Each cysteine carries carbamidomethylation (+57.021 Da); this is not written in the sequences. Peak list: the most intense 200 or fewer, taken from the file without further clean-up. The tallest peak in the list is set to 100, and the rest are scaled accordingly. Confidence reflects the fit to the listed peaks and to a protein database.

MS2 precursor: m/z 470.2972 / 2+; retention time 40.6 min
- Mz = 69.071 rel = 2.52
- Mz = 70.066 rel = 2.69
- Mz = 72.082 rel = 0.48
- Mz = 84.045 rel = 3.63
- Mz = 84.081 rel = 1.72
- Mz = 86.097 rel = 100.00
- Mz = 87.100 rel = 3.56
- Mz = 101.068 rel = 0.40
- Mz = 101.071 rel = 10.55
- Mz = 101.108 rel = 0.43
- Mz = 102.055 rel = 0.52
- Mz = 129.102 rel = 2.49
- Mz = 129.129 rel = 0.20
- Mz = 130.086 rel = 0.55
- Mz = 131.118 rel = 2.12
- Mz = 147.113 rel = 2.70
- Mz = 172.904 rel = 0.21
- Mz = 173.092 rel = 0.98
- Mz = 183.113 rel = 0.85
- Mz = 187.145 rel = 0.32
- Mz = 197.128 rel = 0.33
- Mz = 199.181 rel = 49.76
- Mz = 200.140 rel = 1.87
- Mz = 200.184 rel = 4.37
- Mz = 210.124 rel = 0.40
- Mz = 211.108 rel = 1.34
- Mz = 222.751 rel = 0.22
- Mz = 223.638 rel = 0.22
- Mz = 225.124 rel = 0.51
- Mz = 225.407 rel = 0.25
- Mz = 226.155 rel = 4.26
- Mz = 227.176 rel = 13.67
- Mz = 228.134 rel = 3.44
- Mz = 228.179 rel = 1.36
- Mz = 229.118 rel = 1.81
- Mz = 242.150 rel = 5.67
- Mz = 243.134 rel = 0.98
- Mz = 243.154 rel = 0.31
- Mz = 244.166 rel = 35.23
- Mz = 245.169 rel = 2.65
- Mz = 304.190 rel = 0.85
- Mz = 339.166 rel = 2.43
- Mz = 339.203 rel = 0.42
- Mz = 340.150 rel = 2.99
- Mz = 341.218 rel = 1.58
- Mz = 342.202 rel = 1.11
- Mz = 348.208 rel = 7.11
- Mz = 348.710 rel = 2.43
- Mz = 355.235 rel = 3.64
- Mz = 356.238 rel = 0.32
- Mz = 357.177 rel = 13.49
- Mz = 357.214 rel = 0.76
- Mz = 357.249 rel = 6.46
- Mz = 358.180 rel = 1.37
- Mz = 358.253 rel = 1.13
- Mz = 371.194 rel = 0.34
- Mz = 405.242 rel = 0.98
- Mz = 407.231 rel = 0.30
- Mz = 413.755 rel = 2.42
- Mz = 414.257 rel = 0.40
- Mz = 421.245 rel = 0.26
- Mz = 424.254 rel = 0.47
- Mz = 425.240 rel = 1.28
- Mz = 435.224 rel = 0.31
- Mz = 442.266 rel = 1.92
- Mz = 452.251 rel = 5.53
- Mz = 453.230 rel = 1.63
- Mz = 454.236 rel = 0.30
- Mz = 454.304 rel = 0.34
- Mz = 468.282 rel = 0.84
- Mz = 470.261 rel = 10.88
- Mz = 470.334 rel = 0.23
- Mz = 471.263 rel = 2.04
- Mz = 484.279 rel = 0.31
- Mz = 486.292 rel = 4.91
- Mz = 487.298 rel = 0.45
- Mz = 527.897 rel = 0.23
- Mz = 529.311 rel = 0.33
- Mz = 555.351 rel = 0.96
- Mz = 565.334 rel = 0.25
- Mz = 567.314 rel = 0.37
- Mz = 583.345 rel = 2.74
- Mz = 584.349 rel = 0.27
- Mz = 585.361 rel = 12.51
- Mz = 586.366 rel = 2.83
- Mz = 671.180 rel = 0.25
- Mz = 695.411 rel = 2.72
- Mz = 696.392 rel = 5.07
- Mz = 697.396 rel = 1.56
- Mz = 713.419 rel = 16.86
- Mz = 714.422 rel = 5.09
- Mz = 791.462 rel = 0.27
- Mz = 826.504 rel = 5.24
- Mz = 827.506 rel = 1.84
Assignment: ILQVEIPK, secure, 99%
Mods: none
Chemical formula: C44H78N10O12
Theoretical neutral mass: 938.5801 Da
Mass error: -0.2 ppm
Bonds covered: 7 of 7
Precursor neutral mass: 938.580 Da
Residues whose order the peaks leave open: none
Explained peaks: y1 147.113, y2 244.166, y3 357.249, y4 486.292, y5 585.361, y6 713.419, y6(2+) 357.214, y7 826.504, y7(2+) 413.755, b2 227.176, b3 355.235, b4 454.304, b5 583.345, y1-H2O 129.102, y1-NH3 130.086, y2-H2O 226.155, y4-H2O 468.282, y6-H2O 695.411, y6-NH3 696.392, y6-H2O(2+) 348.208, y7-NH3(2+) 405.242, b5-H2O 565.334, a2 199.181, a5 555.351, int QV-CO 200.140, int VE-H2O 211.108, int EI-H2O 225.124, int QV 228.134, int VE 229.118, int LQ 242.150, int EI 243.134, int QVE-H2O 339.166, int LQV 341.218, int VEI 342.202, int QVE 357.177, int LQVE 470.261, Imm-P 70.066, Imm-V 72.082, Imm-E-H2O 84.045, Imm-K-NH3 84.081, Imm-L/I 86.097, Imm-Q 101.071, Imm-K 101.108, Imm-E 102.055, Imm-L/I M+1 87.100, a2 M+1 200.184, b2 M+1 228.179, int LQ M+1 243.154, y2 M+1 245.169, y6-H2O(2+) M+1 348.710, b3 M+1 356.238, int QVE M+1 358.180, y3 M+1 358.253, y7(2+) M+1 414.257, int LQVE M+1 471.263, y4 M+1 487.298, b5 M+1 584.349, y5 M+1 586.366, y6-NH3 M+1 697.396, y6 M+1 714.422, y7 M+1 827.506

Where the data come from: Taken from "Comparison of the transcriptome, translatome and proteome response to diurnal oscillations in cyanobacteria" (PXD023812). Sample: Synechocystis sp. PCC 6803 substr. GT-I. Recorded for this sample: strain: PCC 6803 substrain GT-I; material: cells; medium: BG-11; setting: turbidostat photobioreactor, artificial day-night light regime, 7% CO2. Digestion enzyme: trypsin. The fragmentation method was HCD, and the measurements were made on Q Exactive HF.